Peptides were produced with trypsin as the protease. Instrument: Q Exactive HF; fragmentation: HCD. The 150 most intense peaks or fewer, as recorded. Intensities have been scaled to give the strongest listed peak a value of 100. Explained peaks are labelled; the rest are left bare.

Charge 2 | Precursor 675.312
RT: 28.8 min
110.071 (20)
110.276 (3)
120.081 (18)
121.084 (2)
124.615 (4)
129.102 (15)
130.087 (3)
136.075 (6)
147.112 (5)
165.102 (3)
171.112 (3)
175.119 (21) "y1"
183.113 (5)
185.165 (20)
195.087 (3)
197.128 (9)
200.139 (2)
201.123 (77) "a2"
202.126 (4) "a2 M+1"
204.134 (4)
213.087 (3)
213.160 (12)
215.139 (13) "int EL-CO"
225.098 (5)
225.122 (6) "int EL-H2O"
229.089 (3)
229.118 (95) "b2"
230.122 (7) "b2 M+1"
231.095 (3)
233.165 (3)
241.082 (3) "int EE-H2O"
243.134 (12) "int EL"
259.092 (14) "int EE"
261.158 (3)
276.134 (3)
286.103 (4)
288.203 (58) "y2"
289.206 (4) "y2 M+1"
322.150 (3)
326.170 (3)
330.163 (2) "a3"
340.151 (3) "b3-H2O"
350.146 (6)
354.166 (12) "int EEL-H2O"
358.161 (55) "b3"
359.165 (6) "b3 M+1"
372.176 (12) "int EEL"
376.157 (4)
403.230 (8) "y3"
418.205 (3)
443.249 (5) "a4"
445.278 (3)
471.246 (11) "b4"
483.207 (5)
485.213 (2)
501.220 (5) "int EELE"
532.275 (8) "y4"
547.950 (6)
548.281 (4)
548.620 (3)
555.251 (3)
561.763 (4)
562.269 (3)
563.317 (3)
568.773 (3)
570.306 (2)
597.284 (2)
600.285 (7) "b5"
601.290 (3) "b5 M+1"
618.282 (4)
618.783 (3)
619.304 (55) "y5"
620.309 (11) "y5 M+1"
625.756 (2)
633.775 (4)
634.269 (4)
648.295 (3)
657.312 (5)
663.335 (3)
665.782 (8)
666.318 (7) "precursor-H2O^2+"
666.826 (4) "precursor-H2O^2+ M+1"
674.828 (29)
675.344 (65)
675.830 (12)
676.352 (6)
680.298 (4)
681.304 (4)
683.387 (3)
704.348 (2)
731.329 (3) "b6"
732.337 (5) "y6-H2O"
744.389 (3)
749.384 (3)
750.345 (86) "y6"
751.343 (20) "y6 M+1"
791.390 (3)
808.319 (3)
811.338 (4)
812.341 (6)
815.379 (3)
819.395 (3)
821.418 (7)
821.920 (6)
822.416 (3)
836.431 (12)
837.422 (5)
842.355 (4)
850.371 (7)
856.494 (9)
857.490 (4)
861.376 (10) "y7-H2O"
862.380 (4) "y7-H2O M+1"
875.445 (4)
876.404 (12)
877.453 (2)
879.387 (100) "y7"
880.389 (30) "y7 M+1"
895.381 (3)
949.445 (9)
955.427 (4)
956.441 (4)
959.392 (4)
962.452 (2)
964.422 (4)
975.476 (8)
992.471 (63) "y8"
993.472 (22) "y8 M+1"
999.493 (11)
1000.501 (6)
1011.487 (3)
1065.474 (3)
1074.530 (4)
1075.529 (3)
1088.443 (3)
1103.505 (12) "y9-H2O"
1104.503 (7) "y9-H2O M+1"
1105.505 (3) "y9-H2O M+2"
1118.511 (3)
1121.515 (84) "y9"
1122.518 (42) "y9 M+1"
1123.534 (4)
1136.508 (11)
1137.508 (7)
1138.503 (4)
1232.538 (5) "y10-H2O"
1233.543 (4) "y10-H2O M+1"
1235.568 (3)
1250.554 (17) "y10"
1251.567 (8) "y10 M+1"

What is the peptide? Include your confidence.
VEELEMSEDIR (0.90)

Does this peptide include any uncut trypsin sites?
No, none.